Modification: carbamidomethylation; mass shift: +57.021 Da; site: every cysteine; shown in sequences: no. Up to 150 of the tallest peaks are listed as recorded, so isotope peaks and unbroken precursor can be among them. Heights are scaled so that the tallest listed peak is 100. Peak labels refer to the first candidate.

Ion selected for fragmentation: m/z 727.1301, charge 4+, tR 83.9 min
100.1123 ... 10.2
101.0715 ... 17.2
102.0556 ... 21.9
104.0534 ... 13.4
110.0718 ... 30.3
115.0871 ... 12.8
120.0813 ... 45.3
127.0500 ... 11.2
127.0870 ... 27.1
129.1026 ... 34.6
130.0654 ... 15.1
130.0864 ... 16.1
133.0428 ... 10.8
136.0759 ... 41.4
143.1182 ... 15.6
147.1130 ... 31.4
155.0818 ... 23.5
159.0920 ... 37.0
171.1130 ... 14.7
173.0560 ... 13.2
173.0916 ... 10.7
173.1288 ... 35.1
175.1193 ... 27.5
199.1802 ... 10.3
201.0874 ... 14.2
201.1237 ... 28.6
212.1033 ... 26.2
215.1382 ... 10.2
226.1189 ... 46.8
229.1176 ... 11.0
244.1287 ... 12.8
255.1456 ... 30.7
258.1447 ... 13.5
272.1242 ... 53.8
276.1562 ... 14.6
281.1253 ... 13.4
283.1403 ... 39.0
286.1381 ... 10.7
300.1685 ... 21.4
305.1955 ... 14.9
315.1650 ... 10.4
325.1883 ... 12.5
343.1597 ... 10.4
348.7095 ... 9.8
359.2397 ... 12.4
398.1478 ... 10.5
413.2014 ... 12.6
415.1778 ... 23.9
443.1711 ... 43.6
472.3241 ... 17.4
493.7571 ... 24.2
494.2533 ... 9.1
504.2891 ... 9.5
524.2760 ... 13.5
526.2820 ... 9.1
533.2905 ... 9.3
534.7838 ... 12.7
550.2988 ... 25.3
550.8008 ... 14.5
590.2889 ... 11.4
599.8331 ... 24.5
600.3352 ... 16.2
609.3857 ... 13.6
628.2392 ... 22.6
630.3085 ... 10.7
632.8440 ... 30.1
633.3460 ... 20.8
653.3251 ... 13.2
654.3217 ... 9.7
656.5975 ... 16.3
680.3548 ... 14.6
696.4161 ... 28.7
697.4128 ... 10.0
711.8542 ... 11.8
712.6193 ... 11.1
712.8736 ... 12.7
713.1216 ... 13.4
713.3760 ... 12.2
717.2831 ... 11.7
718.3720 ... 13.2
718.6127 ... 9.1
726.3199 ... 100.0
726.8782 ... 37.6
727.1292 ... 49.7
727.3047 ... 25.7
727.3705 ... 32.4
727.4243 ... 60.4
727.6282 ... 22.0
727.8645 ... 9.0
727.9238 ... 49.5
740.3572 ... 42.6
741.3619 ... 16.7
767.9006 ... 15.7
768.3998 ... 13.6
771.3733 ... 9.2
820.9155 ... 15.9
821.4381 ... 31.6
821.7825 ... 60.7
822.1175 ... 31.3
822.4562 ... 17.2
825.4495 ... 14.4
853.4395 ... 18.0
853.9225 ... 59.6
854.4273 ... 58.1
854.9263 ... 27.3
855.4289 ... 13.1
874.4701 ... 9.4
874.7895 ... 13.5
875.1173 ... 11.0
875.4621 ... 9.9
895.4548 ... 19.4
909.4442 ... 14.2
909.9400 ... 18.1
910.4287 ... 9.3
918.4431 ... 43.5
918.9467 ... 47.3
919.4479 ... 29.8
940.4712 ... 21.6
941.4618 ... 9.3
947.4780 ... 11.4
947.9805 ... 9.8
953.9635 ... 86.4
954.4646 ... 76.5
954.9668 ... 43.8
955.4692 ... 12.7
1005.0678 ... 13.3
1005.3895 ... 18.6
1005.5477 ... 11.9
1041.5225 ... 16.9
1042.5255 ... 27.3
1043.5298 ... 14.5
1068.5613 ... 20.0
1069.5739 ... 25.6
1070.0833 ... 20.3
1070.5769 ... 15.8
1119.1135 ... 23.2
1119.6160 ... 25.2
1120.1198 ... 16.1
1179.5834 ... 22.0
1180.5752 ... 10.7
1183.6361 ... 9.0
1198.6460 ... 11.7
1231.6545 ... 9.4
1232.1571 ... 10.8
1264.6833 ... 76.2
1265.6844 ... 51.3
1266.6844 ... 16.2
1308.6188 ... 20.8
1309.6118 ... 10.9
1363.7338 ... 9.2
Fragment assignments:
101.07: imm(Q)
102.06: imm(E)
110.07: imm(H)
127.09: a2
133.04: imm(C(cam))
155.08: b2
159.09: imm(W)
175.12: y1
212.10: b3
226.12: internal-PGA
255.15: a4
283.14: b4
286.14: internal-VEG
305.20: y5++
325.19: internal-PQV
348.71: y6++
359.24: y3
415.18: a5
443.17: b5
472.32: y4
534.78: y9++
609.39: y5
632.84: y11++
633.35: y11++ isotope
696.42: y6
712.62: y27++++
712.87: y27++++ isotope
713.12: y27++++ 2nd isotope
713.38: y27++++ 3rd isotope
726.88: p++++
727.13: p++++ isotope
771.37: b16++
820.92: b17++
874.79: y24+++
875.12: y24+++ isotope
947.48: b20++
947.98: b20++ isotope
1005.07: y19++
1068.56: y9
1069.57: y20++
1070.08: y20++ isotope
1070.58: y20++ 2nd isotope
1119.11: y21++
1119.62: y21++ isotope
1120.12: y21++ 2nd isotope
1264.68: y11
1265.68: y11 isotope
1266.68: y11 2nd isotope
Assignment: GPGACPQVEGLAGPHLVPVGWESHLALR at M+1 - probable, 90%
Modified residues: only the fixed ones
Molecular formula: C130H202N38O36S
Calculated mass: 2903.4865 Da
Intensity explained: 33%
From protein: Plexin-B3 (PLXNB3, Q9ULL4)
Residues: 677-704
Observed mass: 2904.491 Da (M+1 peak)
Residues the ladder does not order: P6-Q7, G10-L16, P18-V19, W21-E22, A26-L27

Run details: The biological source of the sample is Homo sapiens. The sample: material: bladder tissue; method: LC-MS/MS, Q Exactive HF. Digest: trypsin. The data were collected using HCD fragmentation.